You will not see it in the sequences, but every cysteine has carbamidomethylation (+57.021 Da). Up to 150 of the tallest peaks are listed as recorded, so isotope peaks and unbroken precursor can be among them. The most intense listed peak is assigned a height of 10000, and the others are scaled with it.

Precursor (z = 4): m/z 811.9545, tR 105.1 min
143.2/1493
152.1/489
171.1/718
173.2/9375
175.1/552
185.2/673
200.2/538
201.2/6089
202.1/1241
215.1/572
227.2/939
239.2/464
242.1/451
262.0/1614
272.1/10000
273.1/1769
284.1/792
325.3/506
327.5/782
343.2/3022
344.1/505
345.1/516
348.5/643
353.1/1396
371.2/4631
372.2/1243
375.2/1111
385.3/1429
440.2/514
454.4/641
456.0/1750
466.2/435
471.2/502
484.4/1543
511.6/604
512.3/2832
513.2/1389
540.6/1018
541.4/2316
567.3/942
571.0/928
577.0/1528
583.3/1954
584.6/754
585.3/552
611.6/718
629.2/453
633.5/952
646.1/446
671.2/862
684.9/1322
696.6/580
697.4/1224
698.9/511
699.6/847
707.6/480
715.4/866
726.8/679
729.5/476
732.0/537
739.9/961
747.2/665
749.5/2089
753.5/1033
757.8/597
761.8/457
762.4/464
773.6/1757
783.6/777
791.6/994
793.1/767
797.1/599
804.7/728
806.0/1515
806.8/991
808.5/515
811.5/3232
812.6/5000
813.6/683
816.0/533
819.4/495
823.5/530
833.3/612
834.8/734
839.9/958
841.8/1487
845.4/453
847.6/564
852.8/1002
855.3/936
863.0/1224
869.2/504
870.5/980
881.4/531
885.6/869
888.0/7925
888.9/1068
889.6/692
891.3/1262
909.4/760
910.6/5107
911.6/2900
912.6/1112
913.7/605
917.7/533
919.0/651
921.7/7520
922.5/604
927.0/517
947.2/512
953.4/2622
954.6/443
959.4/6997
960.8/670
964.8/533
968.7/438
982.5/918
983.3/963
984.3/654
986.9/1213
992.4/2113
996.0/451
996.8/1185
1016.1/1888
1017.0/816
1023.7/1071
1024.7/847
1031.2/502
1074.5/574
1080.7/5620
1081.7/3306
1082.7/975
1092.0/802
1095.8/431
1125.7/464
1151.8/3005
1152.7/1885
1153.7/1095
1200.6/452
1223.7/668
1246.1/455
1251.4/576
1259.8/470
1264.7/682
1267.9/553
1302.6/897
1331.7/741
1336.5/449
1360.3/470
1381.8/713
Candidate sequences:
1) SLAVLTGSAEAVRPIASLDELAGLVDLAHLSR | 99%
Modifications: none; Error: +1.9 ppm; Explained intensity: 39%; Bond coverage: 21 of 31; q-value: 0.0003; Protein match: Glutamate--tRNA ligase 2 (gltX2, A9W982); Position in protein: 267-298; Organism: Methylorubrum extorquens; Measured neutral mass: 3243.789 Da; Residues the ladder does not order: S1-L2, A9-P14, I15-A16, S17-D19, V25-D26
Assignments: 173.2 a2, 175.1 y1, 201.2 b2, 262.0 y2, 272.1 b3, 371.2 b4, 372.2 b4 isotope, 375.2 y3, 456.0 y8++, 484.4 b5, 512.3 y4, 583.3 y5, 585.3 b6, 696.6 y6, 697.4 y13++, 729.5 b8, 855.3 y16++, 910.6 y8, 911.6 y8 isotope, 921.7 y27+++, 947.2 y18++, 1023.7 y9, 1024.7 y9 isotope, 1080.7 y10, 1081.7 y10 isotope, 1151.8 y11, 1152.7 y11 isotope, 1264.7 y12, 1302.6 y25++

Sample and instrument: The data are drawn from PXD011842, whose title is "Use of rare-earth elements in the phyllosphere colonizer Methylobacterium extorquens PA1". Sample: Methylorubrum extorquens PA1. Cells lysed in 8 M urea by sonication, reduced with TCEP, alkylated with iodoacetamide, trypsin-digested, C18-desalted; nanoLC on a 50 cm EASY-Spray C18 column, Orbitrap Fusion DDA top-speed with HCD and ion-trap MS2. The protease here was trypsin. The fragmentation method was HCD, and the measurements were made on Orbitrap Fusion. Fragment masses are of low resolution, good to about 0.5 m/z.